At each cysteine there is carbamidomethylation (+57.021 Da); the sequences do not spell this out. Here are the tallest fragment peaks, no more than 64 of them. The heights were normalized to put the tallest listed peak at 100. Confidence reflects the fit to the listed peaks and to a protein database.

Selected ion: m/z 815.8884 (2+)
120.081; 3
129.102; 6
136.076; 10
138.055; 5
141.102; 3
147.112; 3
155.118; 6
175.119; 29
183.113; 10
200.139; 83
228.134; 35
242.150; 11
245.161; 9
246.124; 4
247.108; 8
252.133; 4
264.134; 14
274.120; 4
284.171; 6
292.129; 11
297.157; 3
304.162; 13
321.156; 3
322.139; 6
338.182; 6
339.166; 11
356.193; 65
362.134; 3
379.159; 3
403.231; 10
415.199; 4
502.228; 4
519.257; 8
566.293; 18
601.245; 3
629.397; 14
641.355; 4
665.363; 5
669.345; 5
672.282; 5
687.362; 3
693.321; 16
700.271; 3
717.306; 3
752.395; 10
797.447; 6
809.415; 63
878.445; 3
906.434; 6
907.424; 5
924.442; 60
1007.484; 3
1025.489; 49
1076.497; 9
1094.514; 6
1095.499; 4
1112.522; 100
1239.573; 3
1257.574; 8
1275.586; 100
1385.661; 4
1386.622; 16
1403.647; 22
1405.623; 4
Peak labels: y1 at 175.119 | y2 at 304.162 | y3 at 403.231 | y4 at 566.293 | y5 at 665.363 | y6 at 752.395 | y7 at 809.415 | y8 at 924.442 | y9 at 1025.489 | y10 at 1112.522 | y11 at 1275.586 | y12 at 1403.647 | b2 at 228.134 | b3 at 356.193 | b4 at 519.257 | y8-H2O at 906.434 | y8-NH3 at 907.424 | y9-H2O at 1007.484 | y10-H2O at 1094.514 | y10-NH3 at 1095.499 | y11-H2O at 1257.574 | y12-NH3 at 1386.622 | y12-H2O²⁺ at 693.321 | b3-H2O at 338.182 | b3-NH3 at 339.166 | b4-NH3 at 502.228 | a2 at 200.139 | int(LQ) at 242.150 | int(QY-CO) at 264.134 | int(QY) at 292.129 | int(QYS) at 379.159 | imm. Y at 136.076
Match: NLQYSTN[Deamidated]GSVYVER
Match probability: 99%
Lower-ranked matches: none close
PTMs: deamidation on N7; Monoisotopic mass: 1629.7635 Da; Precursor mass error: -0.7 ppm; Cleavages seen: 12 of 13; Stretches of unproven order: N1-L2

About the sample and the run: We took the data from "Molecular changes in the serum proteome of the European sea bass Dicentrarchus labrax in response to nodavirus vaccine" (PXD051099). The origin of the sample is Dicentrarchus labrax. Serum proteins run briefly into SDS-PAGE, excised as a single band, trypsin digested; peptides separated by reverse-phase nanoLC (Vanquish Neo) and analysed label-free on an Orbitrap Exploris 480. Conditions of this sample: material: blood serum. The protease used was trypsin. MS instrument: Orbitrap Exploris 480.